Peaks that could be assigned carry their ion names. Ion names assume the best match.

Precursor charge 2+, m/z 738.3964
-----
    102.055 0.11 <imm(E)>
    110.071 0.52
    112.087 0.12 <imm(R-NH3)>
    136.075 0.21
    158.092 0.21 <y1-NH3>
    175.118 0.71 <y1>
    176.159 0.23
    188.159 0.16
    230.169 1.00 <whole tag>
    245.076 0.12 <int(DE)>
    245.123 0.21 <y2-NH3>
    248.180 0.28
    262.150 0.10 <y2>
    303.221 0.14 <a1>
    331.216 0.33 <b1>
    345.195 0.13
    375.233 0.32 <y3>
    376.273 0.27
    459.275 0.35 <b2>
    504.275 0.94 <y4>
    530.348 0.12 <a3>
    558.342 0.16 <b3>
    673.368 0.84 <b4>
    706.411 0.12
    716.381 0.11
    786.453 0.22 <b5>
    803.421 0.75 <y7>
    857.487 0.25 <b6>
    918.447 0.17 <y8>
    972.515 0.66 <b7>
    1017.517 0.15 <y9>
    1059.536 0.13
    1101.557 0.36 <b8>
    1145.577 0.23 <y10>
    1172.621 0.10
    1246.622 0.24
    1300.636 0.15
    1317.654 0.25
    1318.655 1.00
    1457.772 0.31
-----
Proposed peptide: [+229.1629]-TQVDLADELSR, confident
PTMs: a TMT 6/10/11-plex tag on the N-terminus
Molecular formula: C59[13C]4H107N16[15N]O23
Bonds covered: 10 of 10
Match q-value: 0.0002
Neutral mass: 1474.778 Da

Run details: The sample was taken from Nematostella vectensis. Peptides were produced with trypsin as the protease. MS instrument: Q Exactive.